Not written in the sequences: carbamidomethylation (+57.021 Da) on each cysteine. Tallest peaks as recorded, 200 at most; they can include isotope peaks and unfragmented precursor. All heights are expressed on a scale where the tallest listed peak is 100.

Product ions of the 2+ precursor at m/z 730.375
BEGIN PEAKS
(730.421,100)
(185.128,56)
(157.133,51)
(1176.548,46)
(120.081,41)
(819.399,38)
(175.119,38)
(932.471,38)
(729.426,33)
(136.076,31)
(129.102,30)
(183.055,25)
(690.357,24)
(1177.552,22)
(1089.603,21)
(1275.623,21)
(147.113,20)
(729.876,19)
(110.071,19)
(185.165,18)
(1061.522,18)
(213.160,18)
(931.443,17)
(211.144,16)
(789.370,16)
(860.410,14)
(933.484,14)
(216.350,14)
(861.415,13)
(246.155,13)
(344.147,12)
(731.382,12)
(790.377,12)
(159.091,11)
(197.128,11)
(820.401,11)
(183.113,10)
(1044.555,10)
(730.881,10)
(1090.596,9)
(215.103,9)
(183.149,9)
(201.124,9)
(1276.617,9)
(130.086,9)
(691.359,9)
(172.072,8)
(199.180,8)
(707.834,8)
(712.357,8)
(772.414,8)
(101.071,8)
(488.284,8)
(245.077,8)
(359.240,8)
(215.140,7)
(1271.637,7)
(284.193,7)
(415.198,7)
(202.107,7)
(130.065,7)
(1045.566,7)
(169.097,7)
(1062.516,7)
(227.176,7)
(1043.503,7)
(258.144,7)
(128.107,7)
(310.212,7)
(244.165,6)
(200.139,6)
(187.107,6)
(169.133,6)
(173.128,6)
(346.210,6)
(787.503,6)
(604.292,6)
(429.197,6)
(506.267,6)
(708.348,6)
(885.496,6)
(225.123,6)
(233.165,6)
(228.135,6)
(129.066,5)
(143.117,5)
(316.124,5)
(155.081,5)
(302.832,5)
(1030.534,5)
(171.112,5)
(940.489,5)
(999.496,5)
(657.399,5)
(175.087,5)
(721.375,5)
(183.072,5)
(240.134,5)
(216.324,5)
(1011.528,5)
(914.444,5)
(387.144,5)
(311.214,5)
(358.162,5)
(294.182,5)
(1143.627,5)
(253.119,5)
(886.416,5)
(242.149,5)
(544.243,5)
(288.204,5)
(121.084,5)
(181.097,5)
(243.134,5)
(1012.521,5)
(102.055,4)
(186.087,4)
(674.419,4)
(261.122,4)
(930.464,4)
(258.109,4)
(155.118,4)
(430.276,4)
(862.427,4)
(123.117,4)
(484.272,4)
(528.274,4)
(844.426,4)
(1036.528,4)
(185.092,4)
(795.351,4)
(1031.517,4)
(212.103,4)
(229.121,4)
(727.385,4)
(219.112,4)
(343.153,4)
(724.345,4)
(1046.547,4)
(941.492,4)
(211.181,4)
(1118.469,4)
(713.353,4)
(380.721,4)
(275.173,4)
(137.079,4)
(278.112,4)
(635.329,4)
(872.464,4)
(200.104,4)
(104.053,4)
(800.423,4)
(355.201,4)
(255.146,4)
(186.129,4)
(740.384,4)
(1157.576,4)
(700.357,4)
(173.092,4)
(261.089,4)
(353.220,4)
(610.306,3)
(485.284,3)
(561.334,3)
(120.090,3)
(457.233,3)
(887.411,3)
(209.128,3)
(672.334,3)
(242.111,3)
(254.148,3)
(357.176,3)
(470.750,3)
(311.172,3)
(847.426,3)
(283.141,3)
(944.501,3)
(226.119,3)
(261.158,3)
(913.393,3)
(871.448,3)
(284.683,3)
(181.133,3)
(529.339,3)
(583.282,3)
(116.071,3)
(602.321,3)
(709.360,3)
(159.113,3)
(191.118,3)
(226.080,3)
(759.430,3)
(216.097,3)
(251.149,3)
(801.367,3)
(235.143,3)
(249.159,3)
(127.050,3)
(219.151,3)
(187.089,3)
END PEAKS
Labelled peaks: 175.119 = y(1) +R, 246.155 = y(2) +A, 359.240 = y(3) +I, 488.284 = y(4) +E, 690.357 = y(5) +W(+15.99), 819.399 = y(6) +E, 1061.522 = y(8) +EL, 1176.548 = y(9) +D, 1275.623 = y(10) +V, 185.128 = b(2) +AL, 284.193 = b(3) +V, 1043.503 = y(8)-H2O, 157.133 = a(2), 721.375 = prec-H2O²⁺, 344.147 = int(VDE), 358.162 = int(DEL), 102.055 = E immonium, 159.091 = W immonium, 186.129 = b(2) iso1, 691.359 = y(5) iso1, 820.401 = y(6) iso1, 1062.516 = y(8) iso1, 1177.552 = y(9) iso1, 1276.617 = y(10) iso1
Proposed peptides:
#1 ALVDELEW(+15.99)EIAR | very likely, 90%
Modified residues: oxidation on W8; Monoisotopic mass: 1458.7355 Da; Explained intensity: 25%; Bond coverage: 9 of 11; Protein match: Protein canopy homolog 2 (Cnpy2, Q9QXT0); Taxon: Mus musculus; Residues the ladder does not order: A1-L2, E5-L6

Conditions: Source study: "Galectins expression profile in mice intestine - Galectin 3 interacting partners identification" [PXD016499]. The sample comes from Mus musculus. The sample: strain: C57BL/6; material: jejunum enterocytes. The sample was digested using trypsin. Precursors were fragmented using HCD.